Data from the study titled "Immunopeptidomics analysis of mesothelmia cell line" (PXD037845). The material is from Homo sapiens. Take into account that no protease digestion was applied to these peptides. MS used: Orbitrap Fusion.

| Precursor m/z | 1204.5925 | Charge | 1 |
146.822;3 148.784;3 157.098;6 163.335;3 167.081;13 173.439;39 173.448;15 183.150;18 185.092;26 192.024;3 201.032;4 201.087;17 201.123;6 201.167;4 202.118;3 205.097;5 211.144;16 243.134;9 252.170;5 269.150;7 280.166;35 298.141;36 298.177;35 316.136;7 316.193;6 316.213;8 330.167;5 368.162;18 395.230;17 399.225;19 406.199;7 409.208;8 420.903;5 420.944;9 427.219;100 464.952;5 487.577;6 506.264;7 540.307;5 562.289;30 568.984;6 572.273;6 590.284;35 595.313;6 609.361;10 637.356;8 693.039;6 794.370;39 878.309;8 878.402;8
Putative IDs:
* AEPLPSLEYW (95%)
PTMs: none
Formula: C58H81N11O17
Precursor error: +3.3 ppm
Intensity explained: 17%
Cleavages seen: 6 of 9
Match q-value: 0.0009
Peak annotations: b2 = 201.087 | y1 = 205.097 | b3 = 298.141 | y2 = 368.162 | b6 = 595.313 | y6 = 794.370